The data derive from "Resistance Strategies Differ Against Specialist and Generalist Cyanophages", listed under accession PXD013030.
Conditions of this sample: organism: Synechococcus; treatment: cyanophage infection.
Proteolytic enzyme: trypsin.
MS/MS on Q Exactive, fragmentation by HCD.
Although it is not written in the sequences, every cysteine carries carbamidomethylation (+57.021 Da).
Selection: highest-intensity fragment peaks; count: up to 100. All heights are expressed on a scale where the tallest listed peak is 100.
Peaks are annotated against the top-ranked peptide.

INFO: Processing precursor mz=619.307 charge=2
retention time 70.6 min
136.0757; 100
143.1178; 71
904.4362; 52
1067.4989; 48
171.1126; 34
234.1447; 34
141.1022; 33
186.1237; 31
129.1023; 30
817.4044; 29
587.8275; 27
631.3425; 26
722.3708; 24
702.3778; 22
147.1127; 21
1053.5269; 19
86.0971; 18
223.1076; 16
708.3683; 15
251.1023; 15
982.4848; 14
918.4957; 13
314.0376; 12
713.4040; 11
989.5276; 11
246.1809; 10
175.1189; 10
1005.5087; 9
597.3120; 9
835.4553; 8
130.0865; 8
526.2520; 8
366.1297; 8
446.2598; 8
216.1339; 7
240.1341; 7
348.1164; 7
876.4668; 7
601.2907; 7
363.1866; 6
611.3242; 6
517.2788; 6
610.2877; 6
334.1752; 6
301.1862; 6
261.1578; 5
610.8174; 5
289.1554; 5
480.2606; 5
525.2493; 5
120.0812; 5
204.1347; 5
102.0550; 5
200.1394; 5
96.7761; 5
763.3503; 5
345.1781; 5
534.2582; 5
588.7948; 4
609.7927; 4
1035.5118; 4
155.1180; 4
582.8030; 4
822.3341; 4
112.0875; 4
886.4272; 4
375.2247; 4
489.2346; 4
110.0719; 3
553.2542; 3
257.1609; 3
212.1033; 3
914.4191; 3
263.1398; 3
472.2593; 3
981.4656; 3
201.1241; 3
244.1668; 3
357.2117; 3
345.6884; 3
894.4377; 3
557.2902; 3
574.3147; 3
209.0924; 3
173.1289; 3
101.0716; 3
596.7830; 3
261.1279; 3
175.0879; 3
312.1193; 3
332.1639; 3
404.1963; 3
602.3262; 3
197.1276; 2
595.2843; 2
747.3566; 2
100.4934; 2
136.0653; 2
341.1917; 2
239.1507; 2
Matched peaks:
ion	m/z
y1	147.1127
y2	246.1809
y3	375.2247
y4	446.2598
y5	574.3147
y6	631.3425
y7	702.3778
y8	817.4044
y9	904.4362
y10	1067.4989
y10^2	534.2582
b2	171.1126
b3	334.1752
y1-18	129.1023
y1-17	130.0865
y3-18	357.2117
y5-17	557.2902
y9-18	886.4272
y10-18^2	525.2493
a2	143.1178
int(YS-28)	223.1076
int(YS)	251.1023
int(VY)	263.1398
int(YSD-18)	348.1164
int(YSD)	366.1297
Imm-Q	101.0716
Imm-E	102.0550
Imm-Y	136.0757
Rank 1: AVYSDAGQAEVK (very high)
PTMs: none
Share of listed intensity explained: 51%
Bonds covered: 10 of 11
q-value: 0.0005
Observed mass: 1236.599 Da
Peptide ends: one end was not made by the enzyme
Residues the ladder does not order: A1-V2